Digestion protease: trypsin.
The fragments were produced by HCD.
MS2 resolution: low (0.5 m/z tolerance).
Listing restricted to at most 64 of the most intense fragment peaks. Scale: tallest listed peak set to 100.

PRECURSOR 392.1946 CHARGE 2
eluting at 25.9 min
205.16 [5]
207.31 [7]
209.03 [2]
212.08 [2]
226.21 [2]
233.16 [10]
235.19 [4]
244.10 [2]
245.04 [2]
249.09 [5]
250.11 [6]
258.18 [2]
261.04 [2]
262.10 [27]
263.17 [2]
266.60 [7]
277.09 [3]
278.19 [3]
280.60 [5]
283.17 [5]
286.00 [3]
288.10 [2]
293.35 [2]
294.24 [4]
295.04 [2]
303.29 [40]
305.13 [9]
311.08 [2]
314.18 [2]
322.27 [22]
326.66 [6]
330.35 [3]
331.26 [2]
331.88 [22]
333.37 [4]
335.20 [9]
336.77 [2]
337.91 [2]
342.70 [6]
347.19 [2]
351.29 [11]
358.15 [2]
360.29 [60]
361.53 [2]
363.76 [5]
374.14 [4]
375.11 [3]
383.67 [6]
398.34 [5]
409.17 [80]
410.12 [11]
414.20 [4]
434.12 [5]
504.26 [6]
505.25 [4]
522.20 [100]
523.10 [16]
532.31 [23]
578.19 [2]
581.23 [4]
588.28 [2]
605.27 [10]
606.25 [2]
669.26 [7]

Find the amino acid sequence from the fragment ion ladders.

The precursor ion at m/z 392.1946 carries charge 2+, so its neutral mass is 782.375 Da.

y ions in order from the C-terminus, measured from water plus a proton (19.018):
y2 322.27: +303.25 = tentatively F + R, or M(+15.99) + R, order unknown
y3 409.17: +86.90 = S
y4 522.20: +113.03 = L/I
y5 669.26: +147.06 = maybe F, or M(+15.99)
Delta (MH+ - last y): 114.12 = maybe N, or G + G

That gives [114.12][147.06]LS[303.25]; these steps do not settle the rest. L is written for L/I.

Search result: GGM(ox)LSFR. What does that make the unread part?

114.12: GG, 114.043 by calculation
147.06: M(ox), 147.035 by calculation
303.25: FR, 303.170 by calculation
Whole peptide: calculated 782.375 Da, measured 782.375.

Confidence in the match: 99%
Fragment assignments: 262.10 = b3; 305.13 = y2-NH3; 322.27 = y2; 335.20 = y5^2; 409.17 = y3; 410.12 = y3 isotope; 504.26 = y4-H2O; 522.20 = y4; 523.10 = y4 isotope; 669.26 = y5